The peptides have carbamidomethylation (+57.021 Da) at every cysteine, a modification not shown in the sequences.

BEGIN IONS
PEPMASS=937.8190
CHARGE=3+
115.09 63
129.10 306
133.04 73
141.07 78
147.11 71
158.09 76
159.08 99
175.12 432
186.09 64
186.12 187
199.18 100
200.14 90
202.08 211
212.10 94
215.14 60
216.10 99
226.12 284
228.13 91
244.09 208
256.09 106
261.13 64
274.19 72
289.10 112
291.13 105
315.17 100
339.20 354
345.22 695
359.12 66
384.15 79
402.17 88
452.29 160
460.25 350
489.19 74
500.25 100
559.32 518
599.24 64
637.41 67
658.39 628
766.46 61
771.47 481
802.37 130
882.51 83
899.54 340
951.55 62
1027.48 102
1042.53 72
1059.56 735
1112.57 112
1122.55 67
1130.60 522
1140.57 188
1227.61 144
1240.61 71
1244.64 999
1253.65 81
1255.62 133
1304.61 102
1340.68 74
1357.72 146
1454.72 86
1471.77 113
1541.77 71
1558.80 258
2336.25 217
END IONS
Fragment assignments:
175.12	y1+ +R
274.19	y2+ +V
345.22	y3+ +A
460.25	y4+ +D
559.32	y5+ +V
658.39	y6+ +V
771.47	y7+ +L
899.54	y8+ +Q
1059.56	y9+ +C
1130.60	y10+ +A
1244.64	y11+ +N
1357.72	y12+ +I
1471.77	y13+ +N
1558.80	y14+ +S
159.08	b2+ +GT
489.19	b5+ +DQS
802.37	b8+ +QGK
1027.48	b10+ +PQ
1140.57	b11+ +L
1253.65	b12+ +I
1340.68	b13+ +S
1454.72	b14+ +N
158.09	y1-NH3+
882.51	y8-NH3+
1042.53	y9-NH3+
1227.61	y11-NH3+
1541.77	y14-NH3+
141.07	b2-H2O+
256.09	b3-H2O+
599.24	b6-H2O+
1122.55	b11-H2O+
1112.57	a11+
186.09	internal QG
186.12	internal GK
200.14	internal NI-CO
202.08	internal SN
216.10	internal QS
226.12	internal PQ
228.13	internal NI
244.09	internal DQ
289.10	internal CQ
315.17	internal ISN
339.20	internal PQL
452.29	internal PQLI
133.04	imm(C(cam))
Candidate peptides: {"GTDQSQGKPQLISNINACQLVVDAVR": "confident"}
Modified residues: only the fixed ones
Molecular formula: C117H199N37O41S
Precursor error: +0.2 ppm
Share of listed intensity explained: 84%
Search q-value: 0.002
Measured neutral mass: 2810.435 Da
Order taken from the database: G1-T2, D3-S5, Q6-K8, P9-Q10

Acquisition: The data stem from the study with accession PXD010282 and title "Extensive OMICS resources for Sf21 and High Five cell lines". Species listed for the study: Spodoptera frugiperda and Trichoplusia ni. Protease: trypsin. Note that fragments of known charge are reported as if singly charged.